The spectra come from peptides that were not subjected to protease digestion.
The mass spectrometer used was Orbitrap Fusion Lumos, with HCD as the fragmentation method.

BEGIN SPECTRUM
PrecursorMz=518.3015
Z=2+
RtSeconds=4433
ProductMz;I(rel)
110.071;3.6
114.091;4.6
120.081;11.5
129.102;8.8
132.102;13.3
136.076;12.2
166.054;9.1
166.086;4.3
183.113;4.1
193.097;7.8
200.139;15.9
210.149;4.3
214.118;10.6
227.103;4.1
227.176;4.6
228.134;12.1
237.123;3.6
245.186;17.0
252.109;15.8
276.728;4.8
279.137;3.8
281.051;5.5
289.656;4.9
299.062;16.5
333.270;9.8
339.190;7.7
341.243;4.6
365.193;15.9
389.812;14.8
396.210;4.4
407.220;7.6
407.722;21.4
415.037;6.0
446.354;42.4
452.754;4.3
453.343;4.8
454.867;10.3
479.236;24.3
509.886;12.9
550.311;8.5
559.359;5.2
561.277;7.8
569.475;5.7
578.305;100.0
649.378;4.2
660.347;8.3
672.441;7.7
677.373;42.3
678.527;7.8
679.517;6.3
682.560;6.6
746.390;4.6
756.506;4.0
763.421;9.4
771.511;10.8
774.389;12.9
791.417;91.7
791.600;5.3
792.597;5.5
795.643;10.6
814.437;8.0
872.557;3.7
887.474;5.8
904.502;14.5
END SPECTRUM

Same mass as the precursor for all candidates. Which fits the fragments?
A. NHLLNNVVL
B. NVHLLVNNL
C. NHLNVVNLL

Choice C, NHLNVVNLL. Matched b and y ions stand at 5 for A, 4 for B and 13 for C.

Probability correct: 0.99
Fragment annotation: 132.102 [y1], 245.186 [y2], 252.109 [b2], 365.193 [b3], 479.236 [b4], 578.305 [b5], 289.656 [b5++], 677.373 [b6], 339.190 [b6++], 791.417 [b7], 396.210 [b7++], 904.502 [b8], 452.754 [b8++], 114.091 [y1-H2O], 227.176 [y2-H2O], 561.277 [b5-NH3], 660.347 [b6-NH3], 774.389 [b7-NH3], 887.474 [b8-NH3], 550.311 [a5], 649.378 [a6], 763.421 [a7], 200.139 [LN-CO internal], 214.118 [NV internal], 228.134 [LN internal], 110.071 [imm(H)]